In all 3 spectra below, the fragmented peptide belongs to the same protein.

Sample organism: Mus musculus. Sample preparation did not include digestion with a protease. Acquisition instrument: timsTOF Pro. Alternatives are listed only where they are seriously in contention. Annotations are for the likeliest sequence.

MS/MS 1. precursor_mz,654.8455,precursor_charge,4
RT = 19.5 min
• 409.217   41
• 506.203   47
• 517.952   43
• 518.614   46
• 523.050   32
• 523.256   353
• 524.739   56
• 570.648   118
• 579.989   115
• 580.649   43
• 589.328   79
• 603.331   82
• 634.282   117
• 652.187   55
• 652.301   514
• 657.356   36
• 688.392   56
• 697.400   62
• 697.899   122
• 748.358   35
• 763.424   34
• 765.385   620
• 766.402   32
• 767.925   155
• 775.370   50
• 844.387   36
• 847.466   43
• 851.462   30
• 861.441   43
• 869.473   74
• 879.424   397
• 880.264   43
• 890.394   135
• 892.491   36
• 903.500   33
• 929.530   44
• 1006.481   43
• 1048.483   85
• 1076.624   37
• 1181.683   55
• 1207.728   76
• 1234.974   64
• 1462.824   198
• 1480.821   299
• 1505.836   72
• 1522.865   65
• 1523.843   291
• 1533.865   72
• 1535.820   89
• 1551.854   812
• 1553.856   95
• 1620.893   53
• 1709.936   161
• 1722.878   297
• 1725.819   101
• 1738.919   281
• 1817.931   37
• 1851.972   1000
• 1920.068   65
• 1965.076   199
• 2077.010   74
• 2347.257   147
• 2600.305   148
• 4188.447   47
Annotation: {"y_3 +RFS": 409.217, "y_4 +N": 523.256, "y_5 +E": 652.301, "y_6 +L": 765.385, "y_7 +N": 879.424, "b_5": 589.328, "b_6 +V": 688.392, "b_10": 1207.728, "b_12^2+ +GE": 697.400, "b_13 +S": 1480.821, "b_14 +A": 1551.854, "b_14^3+": 517.952, "b_15^2+ +W": 869.473, "b_15^3+": 579.989, "b_16 +N": 1851.972, "b_17 +L": 1965.076, "y_5-H2O": 634.282, "y_6-NH3": 748.358, "y_8-NH3": 1048.483, "y_8-NH3^2+": 524.739, "b_13-H2O": 1462.824, "b_14-H2O": 1533.865, "b_14-NH3^2+": 767.925, "b_20-NH3": 2347.257}
Sequences that fit:
* (+42.01)-AAYKLVLIRHGESAWNLENRFS (confident)

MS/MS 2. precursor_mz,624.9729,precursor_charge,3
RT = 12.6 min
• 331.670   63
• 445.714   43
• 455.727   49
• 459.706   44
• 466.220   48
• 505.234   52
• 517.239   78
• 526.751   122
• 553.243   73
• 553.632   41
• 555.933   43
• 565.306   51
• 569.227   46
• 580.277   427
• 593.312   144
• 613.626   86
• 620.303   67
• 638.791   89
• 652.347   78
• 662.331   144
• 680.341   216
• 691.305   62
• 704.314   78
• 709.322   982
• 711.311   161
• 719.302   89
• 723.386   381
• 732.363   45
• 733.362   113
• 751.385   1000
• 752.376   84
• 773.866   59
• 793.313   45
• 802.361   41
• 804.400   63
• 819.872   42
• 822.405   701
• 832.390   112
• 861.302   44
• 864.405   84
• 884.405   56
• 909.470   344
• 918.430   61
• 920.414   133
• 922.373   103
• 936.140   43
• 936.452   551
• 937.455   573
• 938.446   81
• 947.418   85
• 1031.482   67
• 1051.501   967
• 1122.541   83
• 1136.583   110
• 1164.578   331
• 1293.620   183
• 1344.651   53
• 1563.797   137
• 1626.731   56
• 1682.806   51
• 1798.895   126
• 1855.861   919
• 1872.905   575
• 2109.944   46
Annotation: {"y_5": 580.277, "y_6 +E": 709.322, "y_7 +L": 822.405, "y_8 +N": 936.452, "y_9 +W": 1122.541, "y_14^2+": 802.361, "b_5": 593.312, "b_6 +S": 680.341, "b_7 +A": 751.385, "b_8 +W": 937.455, "b_9 +N": 1051.501, "b_10 +L": 1164.578, "b_11 +E": 1293.620, "b_13 +NR": 1563.797, "y_6-H2O": 691.305, "y_7-H2O": 804.400, "y_8-H2O": 918.430, "y_9-NH3^2+": 553.243, "b_6-H2O": 662.331, "b_6-H2O^2+": 331.670, "b_7-H2O": 733.362, "b_8-NH3": 920.414, "b_9-H2O^2+": 517.239, "b_11-NH3^2+": 638.791, "b_13-NH3^2+": 773.866, "a_6": 652.347, "a_7": 723.386, "a_10": 1136.583, "prec": 1872.905}
Sequences that fit:
* IRHGESAWNLENRFSG (confident)

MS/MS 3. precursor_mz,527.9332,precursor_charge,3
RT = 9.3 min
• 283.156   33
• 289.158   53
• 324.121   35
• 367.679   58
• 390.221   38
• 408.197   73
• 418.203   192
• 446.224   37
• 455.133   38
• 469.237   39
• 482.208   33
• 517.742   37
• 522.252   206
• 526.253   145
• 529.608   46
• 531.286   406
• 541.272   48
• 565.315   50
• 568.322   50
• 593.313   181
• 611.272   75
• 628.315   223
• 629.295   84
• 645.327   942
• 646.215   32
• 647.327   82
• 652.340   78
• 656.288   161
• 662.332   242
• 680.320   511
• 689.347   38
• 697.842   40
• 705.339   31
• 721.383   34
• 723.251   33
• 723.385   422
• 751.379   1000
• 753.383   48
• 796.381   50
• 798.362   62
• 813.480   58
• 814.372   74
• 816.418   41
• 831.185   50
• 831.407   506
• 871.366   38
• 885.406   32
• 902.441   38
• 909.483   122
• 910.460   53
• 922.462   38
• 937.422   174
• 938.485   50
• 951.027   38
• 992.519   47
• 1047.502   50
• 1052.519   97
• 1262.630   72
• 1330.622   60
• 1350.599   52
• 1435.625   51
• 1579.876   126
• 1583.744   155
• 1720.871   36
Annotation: {"y_2 +NR": 289.158, "y_3 +E": 418.203, "y_4 +L": 531.286, "y_5 +N": 645.327, "y_6 +W": 831.407, "y_7 +A": 902.441, "b_5": 593.313, "b_7 +SA": 751.379, "b_8^2+ +W": 469.237, "b_9^2+ +N": 526.253, "b_11^2+ +LE": 647.327, "y_6-NH3": 814.372, "y_7-NH3": 885.406, "b_3-NH3": 390.221, "b_6-H2O": 662.332, "b_7-NH3^2+": 367.679, "b_9-NH3^2+": 517.742, "a_5": 565.315, "a_7": 723.385, "prec-NH3^3+": 522.252}
Sequences that fit:
* IRHGESAWNLENR (confident)

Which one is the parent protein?
Phosphoglycerate mutase 1 (Pgam1, Q9DBJ1).

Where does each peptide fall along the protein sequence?
AAYKLVLIRHGESAWNLENRFS (2-23), IRHGESAWNLENR (9-21), IRHGESAWNLENRFSG (9-24).

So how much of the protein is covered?
Coverage: 23 of 254 residues, 9%.